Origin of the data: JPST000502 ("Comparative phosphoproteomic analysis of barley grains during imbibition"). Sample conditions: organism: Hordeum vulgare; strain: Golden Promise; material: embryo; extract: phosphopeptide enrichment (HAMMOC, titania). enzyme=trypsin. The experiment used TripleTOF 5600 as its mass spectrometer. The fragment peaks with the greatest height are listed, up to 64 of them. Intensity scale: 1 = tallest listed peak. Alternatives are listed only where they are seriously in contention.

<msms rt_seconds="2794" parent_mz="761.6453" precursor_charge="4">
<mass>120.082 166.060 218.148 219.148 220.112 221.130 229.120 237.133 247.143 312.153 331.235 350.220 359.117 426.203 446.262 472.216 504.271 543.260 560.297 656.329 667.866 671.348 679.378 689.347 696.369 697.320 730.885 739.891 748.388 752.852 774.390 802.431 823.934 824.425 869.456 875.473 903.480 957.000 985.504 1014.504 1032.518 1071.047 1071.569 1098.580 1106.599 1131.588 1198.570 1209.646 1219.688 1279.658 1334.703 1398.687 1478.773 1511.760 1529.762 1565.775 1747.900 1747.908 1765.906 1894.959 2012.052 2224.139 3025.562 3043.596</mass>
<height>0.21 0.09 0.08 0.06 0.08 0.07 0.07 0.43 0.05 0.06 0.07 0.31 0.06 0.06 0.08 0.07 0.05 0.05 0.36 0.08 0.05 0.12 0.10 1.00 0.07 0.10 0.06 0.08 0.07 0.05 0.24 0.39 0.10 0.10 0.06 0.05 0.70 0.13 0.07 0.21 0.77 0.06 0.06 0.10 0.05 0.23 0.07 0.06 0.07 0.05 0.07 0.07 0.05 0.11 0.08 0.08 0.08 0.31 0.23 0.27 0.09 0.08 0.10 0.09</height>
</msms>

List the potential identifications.
1) VHILTDGRDVLDGSSVTFVETLENDLAK: high, 99%

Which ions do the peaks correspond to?
120.082 = Imm-F; 218.148 = y2; 219.148 = internal FV-CO; 229.120 = internal LD; 237.133 = b2; 247.143 = internal FV; 331.235 = y3; 350.220 = b3; 446.262 = y4; 504.271 = b9(2+); 560.297 = y5; 667.866 = b12(2+); 671.348 = b19(3+); 679.378 = b6; 689.347 = y6; 696.369 = b13(2+); 730.885 = b14-H2O(2+); 739.891 = b14(2+); 774.390 = b15-H2O(2+); 802.431 = y7; 823.934 = b16-H2O(2+); 824.425 = b16-NH3(2+); 875.473 = b8-NH3; 903.480 = y8; 957.000 = b18(2+); 1014.504 = y9-H2O; 1032.518 = y9; 1071.047 = b20(2+); 1106.599 = b10; 1131.588 = y10; 1219.688 = b11; 1334.703 = b12; 1478.773 = b14; 1565.775 = b15; 1747.900 = b17-H2O; 1765.906 = b17; 1894.959 = b18-H2O; 2012.052 = b19; 2224.139 = b21-H2O